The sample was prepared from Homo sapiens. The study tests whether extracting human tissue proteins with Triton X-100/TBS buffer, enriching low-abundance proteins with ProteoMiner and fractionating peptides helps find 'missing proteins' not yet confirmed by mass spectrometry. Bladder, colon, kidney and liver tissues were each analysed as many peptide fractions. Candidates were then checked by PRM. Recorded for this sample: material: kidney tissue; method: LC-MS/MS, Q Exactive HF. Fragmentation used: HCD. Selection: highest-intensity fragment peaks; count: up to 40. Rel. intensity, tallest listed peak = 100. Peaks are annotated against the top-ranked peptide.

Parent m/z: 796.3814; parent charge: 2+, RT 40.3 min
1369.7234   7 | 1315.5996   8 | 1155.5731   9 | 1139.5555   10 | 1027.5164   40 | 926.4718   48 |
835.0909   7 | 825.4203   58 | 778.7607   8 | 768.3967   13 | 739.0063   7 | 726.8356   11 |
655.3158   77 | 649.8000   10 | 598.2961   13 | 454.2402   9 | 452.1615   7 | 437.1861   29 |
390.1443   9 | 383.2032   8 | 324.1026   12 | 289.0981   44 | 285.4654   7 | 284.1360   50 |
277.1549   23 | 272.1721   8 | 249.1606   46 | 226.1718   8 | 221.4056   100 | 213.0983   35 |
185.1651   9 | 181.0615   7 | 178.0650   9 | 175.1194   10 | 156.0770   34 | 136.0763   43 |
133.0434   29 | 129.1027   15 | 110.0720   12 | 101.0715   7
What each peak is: 156.0770 y1, 213.0983 y2, 284.1360 y3, 383.2032 y4, 454.2402 y5, 598.2961 y7, 655.3158 y8, 768.3967 y9, 825.4203 y10, 926.4718 y11, 1027.5164 y12, 1155.5731 y13, 1315.5996 y14, 277.1549 b2, 437.1861 b3, 649.8000 y14-17^2+, 249.1606 a2, 289.0981 int(C(cam)Q), 324.1026 int(YC(cam)), 390.1443 int(C(cam)QT), 452.1615 int(YC(cam)Q), 101.0715 immonium Q, 110.0720 immonium H, 133.0434 immonium C(cam), 136.0763 immonium Y
Proposed peptides:
- LYC(cam)QTTGLGGSAVAGH	firm
Mods: carbamidomethylation on C3; Elemental formula: C67H106N20O23S; Mass error: +1.4 ppm; Bonds covered: 13 of 15; Taxon: Homo sapiens; Measured neutral mass: 1590.748 Da; Residues whose order the peaks leave open: L1-Y2, G10-S11